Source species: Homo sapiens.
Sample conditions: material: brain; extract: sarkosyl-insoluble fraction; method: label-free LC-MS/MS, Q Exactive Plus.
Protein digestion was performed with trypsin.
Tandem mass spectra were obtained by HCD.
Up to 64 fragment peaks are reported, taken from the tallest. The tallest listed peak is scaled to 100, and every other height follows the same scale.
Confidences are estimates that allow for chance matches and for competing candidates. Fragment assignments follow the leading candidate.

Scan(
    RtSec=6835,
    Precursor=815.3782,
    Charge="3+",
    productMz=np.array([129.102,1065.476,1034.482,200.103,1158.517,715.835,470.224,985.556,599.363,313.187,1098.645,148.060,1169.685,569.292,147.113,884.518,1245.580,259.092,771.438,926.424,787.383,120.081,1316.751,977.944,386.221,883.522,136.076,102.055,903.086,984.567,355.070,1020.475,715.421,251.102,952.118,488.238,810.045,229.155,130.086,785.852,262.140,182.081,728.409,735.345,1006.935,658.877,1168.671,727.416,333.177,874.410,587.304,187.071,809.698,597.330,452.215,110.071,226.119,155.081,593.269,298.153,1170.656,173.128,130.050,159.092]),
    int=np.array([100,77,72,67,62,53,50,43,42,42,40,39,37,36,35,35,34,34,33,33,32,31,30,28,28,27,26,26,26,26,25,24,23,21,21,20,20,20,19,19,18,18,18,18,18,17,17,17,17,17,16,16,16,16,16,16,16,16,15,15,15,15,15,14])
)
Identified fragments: y1 147.113, y2 262.140, y3 333.177, y7 787.383, y8 874.410, y17++ 926.424, y19++ 1065.476, y20++ 1158.517, b4 593.269, b13++ 785.852, b17++ 1006.935, y1-H2O 129.102, y1-NH3 130.086, b2-NH3 298.153, prec-NH3+++ 809.698, Imm-E 102.055, Imm-F 120.081, Imm-Y 136.076, Imm-W 159.092
Suggested sequence: KWYDARVFC(cam)ESGASPEEVADK
Posterior probability: 90%
Modified residues: carbamidomethylation on C9
Formula: C107H158N28O36S
Theoretical neutral mass: 2443.1114 Da
Intensity explained: 32%
Bond coverage: 9 of 20
Protein: Threonine synthase-like 1 (THNSL1, Q8IYQ7)
Organism: Homo sapiens
Precursor neutral mass: 2443.113 Da
Residues the ladder does not order: Y3-D4, A5-A13, P15-E17